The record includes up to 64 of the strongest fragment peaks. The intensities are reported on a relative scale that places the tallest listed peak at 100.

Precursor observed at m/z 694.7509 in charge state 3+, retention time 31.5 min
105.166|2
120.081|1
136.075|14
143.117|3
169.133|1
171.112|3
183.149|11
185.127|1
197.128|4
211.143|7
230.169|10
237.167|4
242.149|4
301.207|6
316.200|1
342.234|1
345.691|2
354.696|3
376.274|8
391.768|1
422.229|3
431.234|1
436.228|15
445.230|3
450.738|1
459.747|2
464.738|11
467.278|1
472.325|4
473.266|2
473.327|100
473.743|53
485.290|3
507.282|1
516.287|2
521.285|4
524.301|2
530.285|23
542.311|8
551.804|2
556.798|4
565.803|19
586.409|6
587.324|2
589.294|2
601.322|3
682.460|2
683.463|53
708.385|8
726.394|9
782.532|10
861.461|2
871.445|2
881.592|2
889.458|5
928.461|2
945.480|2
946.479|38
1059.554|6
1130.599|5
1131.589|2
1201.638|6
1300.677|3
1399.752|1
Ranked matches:
  [+229.1629]-APSGPSYGLAAVVPLPK[+229.1629] (0.99)
Mods: a TMT 6/10/11-plex tag on the N-terminus and a TMT 6/10/11-plex tag on K17
Elemental formula: C92[13C]8H162N20[15N]2O25
Monoisotopic mass: 2081.2291 Da
Precursor mass error: +0.9 ppm
Bonds covered: 14 of 16
Measured neutral mass: 2081.231 Da
Order not fixed by the main ion series: P2-S3, P5-S6
Fragment ions: 136.08 imm(Y) | 143.12 int(GL-CO) | 169.13 int(VP-CO) | 171.11 int(GL) | 183.15 int(PL-CO) | 185.13 int(LA) | 197.13 int(VP) | 211.14 int(PL) | 230.17 cleaved tag | 237.17 y2²⁺ | 242.15 int(GLA) | 301.21 b1 | 342.23 y4²⁺ | 376.27 y1 | 391.77 y5²⁺ | 467.28 b3-H2O | 473.33 y2 | 485.29 b3 | 524.30 b4-H2O | 542.31 b4 | 586.41 y3 | 589.29 int(PSYGLA) | 683.46 y4 | 708.39 b6-H2O | 726.39 b6 | 782.53 y5 | 861.46 a7 | 871.45 b7-H2O | 881.59 y6 | 889.46 b7 | 928.46 b8-H2O | 946.48 b8 | 1059.55 b9 | 1130.60 b10 | 1201.64 b11

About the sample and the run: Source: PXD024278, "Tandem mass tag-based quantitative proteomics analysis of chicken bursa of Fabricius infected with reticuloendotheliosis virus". In terms of species, the sample is from Gallus gallus. Conditions of this sample: strain: specific-pathogen-free chicken; material: bursa of Fabricius; fraction: 5. Protease for the digest: trypsin. Fragmentation was carried out by HCD, with Q Exactive Plus as the instrument.